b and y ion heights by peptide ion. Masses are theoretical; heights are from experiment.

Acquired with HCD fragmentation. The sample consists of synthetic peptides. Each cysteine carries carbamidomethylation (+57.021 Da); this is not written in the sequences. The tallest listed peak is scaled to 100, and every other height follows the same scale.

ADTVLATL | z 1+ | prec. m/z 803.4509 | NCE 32
187.071 5 b2
233.150 22 y2
288.119 100 b3
304.187 4 y3
387.187 73 b4
500.271 33 b5
571.309 13 b6
672.356 9 b7

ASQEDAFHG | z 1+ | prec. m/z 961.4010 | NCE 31
213.098 100 y2
287.135 4 b3
360.167 34 y3
416.178 5 b4
431.204 19 y4
531.205 13 b5
546.231 11 y5
602.242 17 b6
675.273 7 y6
749.310 7 b7
886.369 23 b8

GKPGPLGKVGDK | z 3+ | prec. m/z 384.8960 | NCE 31
147.113 26 y1
186.124 59 b2
219.129 1 b5(2+)
262.140 6 y2
319.161 19 y3
340.198 4 b4
358.719 2 y7(2+)
407.245 84 y8(2+)
418.230 29 y4
435.756 53 y9(2+)
437.251 1 b5
446.274 2 b10(2+)
484.282 100 y10(2+)
546.325 8 y5
550.335 9 b6
603.346 67 y6
716.430 30 y7
813.483 31 y8
870.504 58 y9

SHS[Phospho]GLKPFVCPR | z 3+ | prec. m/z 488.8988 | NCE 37
175.119 11 y1
225.098 8 b2
272.172 16 y2
388.200 25 y6(2+)
392.097 1 b3
432.202 33 y3
449.118 4 b4
531.271 86 y4
562.202 2 b5
678.339 90 y5
775.392 100 y6
903.487 2 y7

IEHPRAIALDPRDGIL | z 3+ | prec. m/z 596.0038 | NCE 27
132.102 16 y1
243.134 15 b2
335.698 2 y6(2+)
352.696 4 b6(2+)
380.193 20 b3
409.238 10 b7(2+)
444.756 14 b8(2+)
449.753 1 y8(2+)
501.298 7 b9(2+)
558.812 51 b10(2+)
670.388 100 y6
703.909 44 y13(2+)
771.413 5 b14(2+)
772.439 35 y14(2+)
785.415 6 y7
817.468 2 b7
827.955 12 b15(2+)
836.960 13 y15(2+)
888.505 5 b8
898.499 2 y8
969.536 4 y9
1116.616 4 b10

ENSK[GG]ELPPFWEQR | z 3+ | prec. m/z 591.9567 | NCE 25
244.093 2 b2
303.178 4 y2
309.653 2 y4(2+)
408.198 2 b6(2+)
431.714 8 y6(2+)
432.220 7 y3
456.725 5 b7(2+)
480.240 100 y7(2+)
505.251 2 b8(2+)
536.782 1 y8(2+)
618.299 17 y4
702.305 3 b5
765.368 11 y5
765.889 2 y11(2+)
815.389 16 b6
862.421 48 y6
912.442 1 b7
959.473 17 y7
1156.563 1 b9

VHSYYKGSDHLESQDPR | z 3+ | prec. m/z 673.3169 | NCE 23
237.135 8 b2
272.172 78 y2
324.167 1 b3
644.309 2 b11(2+)
708.831 2 b12(2+)
731.332 2 y6
844.416 1 y7
847.892 1 y14(2+)
873.890 100 b15(2+)
891.408 13 y15(2+)

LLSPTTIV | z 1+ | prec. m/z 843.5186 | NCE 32
227.175 25 b2
231.170 8 y2
314.207 29 b3
332.218 9 y3
411.260 6 b4
433.266 5 y4
512.308 20 b5
530.318 100 y5
613.356 30 b6
617.350 18 y6
726.440 11 b7

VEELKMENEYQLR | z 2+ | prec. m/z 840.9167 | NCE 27
175.119 8 y1
229.118 31 b2
358.161 69 b3
416.262 8 y3
471.245 23 b4
579.325 15 y4
605.798 38 y9(2+)
662.340 46 y10(2+)
726.861 46 y11(2+)
730.380 23 b6
791.383 15 y12(2+)
822.410 31 y6
859.423 8 b7
951.453 46 y7
1082.494 100 y8
1210.589 38 y9

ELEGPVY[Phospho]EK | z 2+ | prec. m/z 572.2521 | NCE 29
147.113 5 y1
243.134 23 b2
276.155 10 y2
358.157 28 y5(2+)
372.177 3 b3
386.667 12 y6(2+)
451.189 5 y7(2+)
519.185 64 y3
618.253 11 y4
715.306 53 y5
772.328 100 y6
901.370 28 y7
1014.454 1 y8

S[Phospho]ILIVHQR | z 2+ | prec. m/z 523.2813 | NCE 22
175.119 20 y1
281.090 33 b2
303.178 28 y2
326.698 14 y5(2+)
383.240 82 y6(2+)
394.174 49 b3
439.782 29 y7(2+)
440.236 51 y3
507.258 20 b4
539.305 100 y4
652.389 86 y5
765.473 35 y6

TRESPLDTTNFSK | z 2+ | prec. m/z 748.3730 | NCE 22
147.113 16 y1
234.145 30 y2
258.156 6 b2
381.213 16 y3
387.199 6 b3
474.231 10 b4
495.256 9 y4
558.270 3 b10(2+)
596.304 8 y5
631.804 16 b11(2+)
675.320 17 b12(2+)
684.367 12 b6
697.352 91 y6
799.394 100 b7
812.378 12 y7
900.442 6 b8
1001.490 9 b9
1022.515 10 y9
1109.547 6 y10
1115.533 16 b10
1238.590 7 y11
1262.601 22 b11
1349.633 19 b12

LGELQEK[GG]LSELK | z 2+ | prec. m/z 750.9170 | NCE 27
147.113 29 y1
171.113 21 b2
260.197 41 y2
300.155 94 b3
389.239 17 y3
413.239 28 b4
476.271 55 y4
541.298 15 b5
544.801 6 y8(2+)
589.356 46 y5
601.343 51 y9(2+)
665.864 25 y10(2+)
670.341 14 b6
694.375 70 y11(2+)
831.493 51 y6
912.479 21 b7
960.536 92 y7
1025.563 27 b8
1088.595 100 y8
1112.595 10 b9
1201.679 34 y9
1241.637 21 b10
1330.721 6 y10
1354.721 13 b11
1387.743 6 y11